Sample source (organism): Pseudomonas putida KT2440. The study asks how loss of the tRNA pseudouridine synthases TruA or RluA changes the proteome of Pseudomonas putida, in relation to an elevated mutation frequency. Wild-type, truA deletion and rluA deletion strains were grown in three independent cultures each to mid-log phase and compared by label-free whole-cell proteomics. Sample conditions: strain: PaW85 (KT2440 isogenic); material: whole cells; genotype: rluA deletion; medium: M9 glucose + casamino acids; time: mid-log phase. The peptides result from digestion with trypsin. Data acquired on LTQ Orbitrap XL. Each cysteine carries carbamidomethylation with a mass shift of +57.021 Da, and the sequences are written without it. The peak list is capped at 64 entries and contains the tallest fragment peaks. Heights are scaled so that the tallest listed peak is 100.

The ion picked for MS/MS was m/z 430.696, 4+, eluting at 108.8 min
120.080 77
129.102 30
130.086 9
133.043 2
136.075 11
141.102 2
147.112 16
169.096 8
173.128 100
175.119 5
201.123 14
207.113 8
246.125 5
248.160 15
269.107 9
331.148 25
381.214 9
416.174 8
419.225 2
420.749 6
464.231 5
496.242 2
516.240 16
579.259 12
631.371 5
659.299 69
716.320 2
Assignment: FMHCLPAFHN[+0.9840]SETK
Match confidence: confident, 98%
Modifications: deamidation on N10
Bond coverage: 7 of 13
Source protein: Ornithine carbamoyltransferase, catabolic (arcB, Q88P53)
Protein positions: 271-284
Species: Pseudomonas putida
Residues the ladder does not order: F1-H3, C4-L5, P6-F8, S11-E12
Peak labels:
- y1, 147.112
- y2, 248.160
- y4, 464.231
- y5, 579.259
- y6, 716.320
- y9^2, 516.240
- b3, 416.174
- y1-18, 129.102
- y1-17, 130.086
- imm(F), 120.080
- imm(C(cam)), 133.043